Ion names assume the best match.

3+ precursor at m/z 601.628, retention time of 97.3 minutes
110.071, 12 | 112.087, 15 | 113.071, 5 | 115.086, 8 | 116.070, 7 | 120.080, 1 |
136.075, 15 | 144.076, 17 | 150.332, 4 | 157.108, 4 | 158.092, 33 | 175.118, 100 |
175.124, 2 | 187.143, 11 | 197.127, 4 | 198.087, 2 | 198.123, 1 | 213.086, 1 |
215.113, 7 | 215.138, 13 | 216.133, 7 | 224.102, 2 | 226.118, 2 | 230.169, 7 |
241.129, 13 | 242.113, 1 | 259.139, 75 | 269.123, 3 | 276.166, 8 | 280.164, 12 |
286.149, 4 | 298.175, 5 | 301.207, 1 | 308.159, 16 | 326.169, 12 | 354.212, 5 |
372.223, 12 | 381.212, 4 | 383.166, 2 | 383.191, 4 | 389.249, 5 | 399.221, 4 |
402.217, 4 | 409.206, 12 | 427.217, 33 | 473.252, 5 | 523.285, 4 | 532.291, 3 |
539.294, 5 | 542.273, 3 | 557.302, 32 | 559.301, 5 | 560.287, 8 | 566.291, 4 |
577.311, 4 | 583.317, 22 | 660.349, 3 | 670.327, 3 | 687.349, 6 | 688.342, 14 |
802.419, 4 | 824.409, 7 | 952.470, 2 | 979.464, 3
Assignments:
175.118,y1
687.349,y5
824.409,y6
952.470,y7
402.217,b2
473.252,b3
560.287,b4
688.342,b5
979.464,b7
157.108,y1-18
158.092,y1-17
286.149,y2-17
542.273,b4-18
670.327,b5-18
532.291,a4
660.349,a5
110.071,immonium H
112.087,immonium R-17
136.075,immonium Y
230.169,cleaved tag
Ranking:
* [TMT6plex]-GDASQYQHQQQQR, 0.99
Modifications: a TMT 6/10/11-plex tag on the N-terminus
Backbone bonds with an ion: 8 of 12
Protein's organism: Chlamydomonas reinhardtii
Precursor neutral mass: 1801.862 Da
Order taken from the database: G1-D2

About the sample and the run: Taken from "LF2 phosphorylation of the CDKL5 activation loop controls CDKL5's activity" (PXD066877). Source species: Chlamydomonas reinhardtii. Sample conditions: method: TMT 6-plex, Q Exactive Plus. The enzyme used for digestion was trypsin. Method used for fragmentation: HCD.